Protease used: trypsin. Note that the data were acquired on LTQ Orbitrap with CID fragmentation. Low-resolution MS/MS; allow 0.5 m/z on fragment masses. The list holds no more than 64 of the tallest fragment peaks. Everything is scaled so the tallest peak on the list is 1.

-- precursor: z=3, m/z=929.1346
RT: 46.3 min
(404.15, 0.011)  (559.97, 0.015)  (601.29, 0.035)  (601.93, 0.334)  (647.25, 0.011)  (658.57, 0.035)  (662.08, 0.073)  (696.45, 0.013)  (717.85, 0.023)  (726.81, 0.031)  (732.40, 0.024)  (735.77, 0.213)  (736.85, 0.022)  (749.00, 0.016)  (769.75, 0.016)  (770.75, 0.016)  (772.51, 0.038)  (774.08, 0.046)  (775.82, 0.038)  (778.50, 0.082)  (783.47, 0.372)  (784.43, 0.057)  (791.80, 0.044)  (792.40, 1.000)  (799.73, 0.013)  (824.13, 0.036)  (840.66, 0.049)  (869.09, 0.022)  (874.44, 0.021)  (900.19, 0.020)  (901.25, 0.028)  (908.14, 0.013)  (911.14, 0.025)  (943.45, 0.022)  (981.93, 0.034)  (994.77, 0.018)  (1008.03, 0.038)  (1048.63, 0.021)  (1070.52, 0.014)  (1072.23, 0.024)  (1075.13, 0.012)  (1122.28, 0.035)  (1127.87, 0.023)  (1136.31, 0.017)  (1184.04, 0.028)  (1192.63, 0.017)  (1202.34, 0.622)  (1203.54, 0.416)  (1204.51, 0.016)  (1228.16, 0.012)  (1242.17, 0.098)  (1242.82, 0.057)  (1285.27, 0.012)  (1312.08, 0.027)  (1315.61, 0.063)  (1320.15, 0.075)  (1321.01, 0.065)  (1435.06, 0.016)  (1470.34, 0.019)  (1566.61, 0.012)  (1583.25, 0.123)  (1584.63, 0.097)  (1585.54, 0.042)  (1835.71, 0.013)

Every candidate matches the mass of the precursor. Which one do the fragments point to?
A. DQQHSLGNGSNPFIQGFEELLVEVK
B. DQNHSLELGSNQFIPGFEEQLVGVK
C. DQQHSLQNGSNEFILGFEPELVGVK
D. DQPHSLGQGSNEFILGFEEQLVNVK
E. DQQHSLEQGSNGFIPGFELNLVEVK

Answer: B

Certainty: 99%
Peak identities: 772.51 -> y7 | 901.25 -> y8 | 1048.63 -> y9 | 1202.34 -> y11 | 601.93 -> y11^2 | 1315.61 -> y12 | 658.57 -> y12^2 | 824.13 -> b7 | 662.08 -> b12^2 | 735.77 -> b13^2 | 1583.25 -> b14 | 792.40 -> b14^2 | 840.66 -> b15^2 | 869.09 -> b16^2 | 1242.17 -> b22^2 | 1320.15 -> b24^2 | 726.81 -> b13-18^2 | 783.47 -> b14-18^2 | 1203.54 -> y11 iso1